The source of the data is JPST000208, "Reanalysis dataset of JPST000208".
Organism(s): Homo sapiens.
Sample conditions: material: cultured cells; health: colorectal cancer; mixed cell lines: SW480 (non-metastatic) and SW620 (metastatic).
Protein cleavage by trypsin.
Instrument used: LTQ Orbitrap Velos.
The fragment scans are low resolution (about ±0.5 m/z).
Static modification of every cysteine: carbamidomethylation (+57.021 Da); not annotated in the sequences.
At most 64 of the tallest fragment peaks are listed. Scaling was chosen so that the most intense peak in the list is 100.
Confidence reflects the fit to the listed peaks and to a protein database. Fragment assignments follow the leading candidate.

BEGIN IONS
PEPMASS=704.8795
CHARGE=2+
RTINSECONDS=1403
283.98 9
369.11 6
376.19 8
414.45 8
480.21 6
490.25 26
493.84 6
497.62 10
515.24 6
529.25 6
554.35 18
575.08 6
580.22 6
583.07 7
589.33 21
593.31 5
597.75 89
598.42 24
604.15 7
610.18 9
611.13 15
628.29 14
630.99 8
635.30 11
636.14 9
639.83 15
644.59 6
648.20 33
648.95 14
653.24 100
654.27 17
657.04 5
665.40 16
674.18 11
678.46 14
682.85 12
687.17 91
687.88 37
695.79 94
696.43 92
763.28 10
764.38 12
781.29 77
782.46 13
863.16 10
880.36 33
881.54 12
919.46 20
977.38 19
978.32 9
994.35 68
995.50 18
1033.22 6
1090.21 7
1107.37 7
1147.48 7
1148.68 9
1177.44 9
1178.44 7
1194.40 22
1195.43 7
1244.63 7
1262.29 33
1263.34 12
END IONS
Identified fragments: 653.24 -> y5, 695.79 -> precursor-H2O 2+, 597.75 -> y10 2+, 781.29 -> y6, 994.35 -> y8, 880.36 -> y7, 648.20 -> y11 2+, 490.25 -> y4, 1194.40 -> y10, 919.46 -> b8, 977.38 -> y8-NH3, 995.50 -> y8 isotope, 554.35 -> y9 2+, 654.27 -> y5 isotope, 628.29 -> b6, 782.46 -> y6 isotope, 881.54 -> y7 isotope, 497.62 -> y8 2+, 763.28 -> y6-H2O, 978.32 -> y8-NH3 isotope, 283.98 -> b3-H2O, 610.18 -> b6-H2O, 376.19 -> y3, 1107.37 -> y9, 1147.48 -> b10, 1244.63 -> b11-H2O, 1195.43 -> y10 isotope, 529.25 -> b5
Proposed peptide: LTSLNVKYNNDK
Conf.: 99%
Matched intensity: 57%
Bond coverage: 10 of 11
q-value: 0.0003